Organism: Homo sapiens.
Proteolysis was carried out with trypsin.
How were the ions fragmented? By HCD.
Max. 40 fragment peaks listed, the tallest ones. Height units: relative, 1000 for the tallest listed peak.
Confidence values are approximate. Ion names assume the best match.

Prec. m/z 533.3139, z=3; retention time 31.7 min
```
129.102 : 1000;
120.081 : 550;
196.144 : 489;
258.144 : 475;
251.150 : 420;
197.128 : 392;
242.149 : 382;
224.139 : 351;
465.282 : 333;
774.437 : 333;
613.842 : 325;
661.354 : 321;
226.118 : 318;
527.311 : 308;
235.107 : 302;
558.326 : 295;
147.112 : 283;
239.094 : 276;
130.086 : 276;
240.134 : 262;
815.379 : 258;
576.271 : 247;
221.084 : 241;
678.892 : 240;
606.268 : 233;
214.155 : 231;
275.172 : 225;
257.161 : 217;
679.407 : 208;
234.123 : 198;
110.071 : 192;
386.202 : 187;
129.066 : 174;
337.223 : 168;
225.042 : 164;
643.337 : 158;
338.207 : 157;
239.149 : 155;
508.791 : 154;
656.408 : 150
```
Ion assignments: 147.112 [y1 +K], 275.172 [y2 +Q], 661.354 [y5 +EKE], 774.437 [y6 +L], 508.791 [y8^2 +NK], 558.326 [y9^2 +V], 678.892 [y11^2 +LQ], 242.149 [b2 +QL], 129.102 [y1-H2O], 130.086 [y1-NH3], 257.161 [y2-H2O], 258.144 [y2-NH3], 386.202 [y3-H2O], 643.337 [y5-H2O], 613.842 [y10-NH3^2], 224.139 [b2-H2O], 337.223 [b3-H2O], 338.207 [b3-NH3], 465.282 [b4-H2O], 214.155 [a2], 527.311 [precursor-H2O^3]
Top hit: QLLQVNKLEKEQK [firm]
Calculated monoisotopic mass: 1596.9199 Da
Precursor error: -0.0 ppm
Intensity explained: 55%
Protein match: Coiled-coil domain-containing protein 68 (CCDC68, Q9H2F9)
Location: 154-166
Precursor neutral mass: 1596.920 Da
Order taken from the database: Q1-L2, L3-Q4, N6-K7, E9-E11